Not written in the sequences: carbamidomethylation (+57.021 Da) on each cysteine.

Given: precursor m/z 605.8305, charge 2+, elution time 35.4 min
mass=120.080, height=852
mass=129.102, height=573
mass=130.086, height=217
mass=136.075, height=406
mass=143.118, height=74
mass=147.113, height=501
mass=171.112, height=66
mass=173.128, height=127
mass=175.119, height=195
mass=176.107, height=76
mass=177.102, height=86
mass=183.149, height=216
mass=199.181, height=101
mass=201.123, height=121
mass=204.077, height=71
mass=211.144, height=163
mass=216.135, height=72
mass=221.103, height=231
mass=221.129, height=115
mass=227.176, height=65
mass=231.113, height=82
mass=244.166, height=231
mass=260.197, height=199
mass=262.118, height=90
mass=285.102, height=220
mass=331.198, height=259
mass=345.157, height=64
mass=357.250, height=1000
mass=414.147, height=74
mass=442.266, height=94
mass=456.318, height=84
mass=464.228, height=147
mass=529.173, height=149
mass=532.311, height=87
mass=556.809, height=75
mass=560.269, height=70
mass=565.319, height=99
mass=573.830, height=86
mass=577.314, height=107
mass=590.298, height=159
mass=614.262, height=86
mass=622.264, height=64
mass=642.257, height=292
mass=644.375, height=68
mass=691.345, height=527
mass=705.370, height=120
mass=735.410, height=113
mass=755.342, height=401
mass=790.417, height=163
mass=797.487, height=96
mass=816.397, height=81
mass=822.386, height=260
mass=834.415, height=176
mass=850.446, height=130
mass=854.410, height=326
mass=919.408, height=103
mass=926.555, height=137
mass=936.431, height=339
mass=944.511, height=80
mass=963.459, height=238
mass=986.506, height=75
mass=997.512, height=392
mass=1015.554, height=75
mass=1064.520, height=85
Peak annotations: 147.113: y1; 260.197: y2; 357.250: y3; 456.318: y4; 926.555: y8; 532.311: y9++; 285.102: b2; 414.147: b3; 529.173: b4; 642.257: b5; 755.342: b6; 854.410: b7; 129.102: y1-H2O; 130.086: y1-NH3; 221.103: b2-CH4SO; 691.345: b6-CH4SO; 614.262: a5; 573.830: p-CH4SO++
Possible identities: {"M[Oxidation]HEDILVPLK": "99%"}
Elemental formula: C54H91N13O16S; Backbone bonds with an ion: 9 of 9; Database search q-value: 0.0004; Observed mass: 1209.646 Da; Order not fixed by the main ion series: none

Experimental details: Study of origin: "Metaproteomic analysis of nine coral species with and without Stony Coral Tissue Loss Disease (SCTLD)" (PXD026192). The sample: organism: Meandrina meandrites; material: coral nubbin (tissue with skeleton). Cleavage enzyme: trypsin. Instrument used: Orbitrap Fusion Lumos.